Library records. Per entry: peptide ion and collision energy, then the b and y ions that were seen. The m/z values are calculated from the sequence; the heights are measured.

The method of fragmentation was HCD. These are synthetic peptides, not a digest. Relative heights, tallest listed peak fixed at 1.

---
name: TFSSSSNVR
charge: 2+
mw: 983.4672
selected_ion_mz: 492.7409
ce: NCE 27
mz_values: [175.1190, 249.1234, 336.1554, 388.2303, 442.2170, 475.2623, 562.2944, 649.3264, 736.3584, 883.4268]
intensity_values: [0.031, 0.218, 0.034, 0.015, 0.022, 0.057, 0.076, 0.153, 1.000, 0.024]
ann: ["y1", "b2", "b3", "y3", "y8++", "y4", "y5", "y6", "y7", "y8"]

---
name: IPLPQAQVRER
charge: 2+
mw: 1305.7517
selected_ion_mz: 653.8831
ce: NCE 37
mz_values: [175.1190, 211.1441, 304.1616, 324.2282, 443.7463, 460.2627, 492.2727, 548.8147, 559.3311, 597.3411, 687.3896, 758.4268, 886.4854, 983.5381, 1003.6047, 1096.6222, 1132.6473, 1193.6749]
intensity_values: [0.233, 0.549, 0.041, 0.071, 0.020, 0.017, 1.000, 0.170, 0.024, 0.768, 0.032, 0.061, 0.038, 0.437, 0.018, 0.114, 0.044, 0.036]
ann: ["y1", "b2", "y2", "b3", "y7++", "y3", "y8++", "y9++", "y4", "y10++", "y5", "y6", "y7", "y8", "b9", "y9", "b10", "y10"]

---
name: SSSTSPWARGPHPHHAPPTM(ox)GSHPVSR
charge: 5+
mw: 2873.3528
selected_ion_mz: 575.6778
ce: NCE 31
mz_values: [175.0713, 175.1190, 229.6397, 298.1692, 394.5292, 443.7136, 458.2722, 463.8946, 494.2375, 509.5809, 541.9318, 542.7639, 557.7675, 565.2696, 591.2902, 626.8088, 695.3383, 739.3846, 743.3527, 809.0663, 847.4008]
intensity_values: [0.533, 0.047, 0.059, 0.045, 0.279, 0.054, 0.590, 0.176, 0.057, 0.094, 0.294, 0.149, 0.070, 0.121, 1.000, 0.193, 0.132, 0.075, 0.110, 0.089, 0.076]
ann: ["b2", "y1", "y4++", "y5++", "y11+++", "y8++", "y4", "y13+++", "y9++", "y14+++", "y15+++", "y10++", "b11++", "b16+++", "y11++", "y12++", "y13++", "y7", "b14++", "y22+++", "b16++"]

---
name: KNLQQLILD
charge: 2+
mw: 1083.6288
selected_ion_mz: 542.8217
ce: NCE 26
mz_values: [134.0448, 242.6475, 243.1452, 247.1288, 306.6768, 356.2292, 360.2129, 363.2189, 419.7609, 473.2970, 476.3029, 484.2878, 601.3555, 612.3464, 725.4304, 729.4141, 838.5145, 951.5986]
intensity_values: [0.060, 0.003, 0.008, 0.688, 0.122, 0.029, 0.034, 0.281, 0.111, 0.011, 0.018, 0.040, 0.014, 0.259, 0.616, 0.005, 1.000, 0.051]
ann: ["y1", "b4++", "b2", "y2", "b5++", "b3", "y3", "b6++", "b7++", "y4", "b8++", "b4", "y5", "b5", "b6", "y6", "b7", "b8"]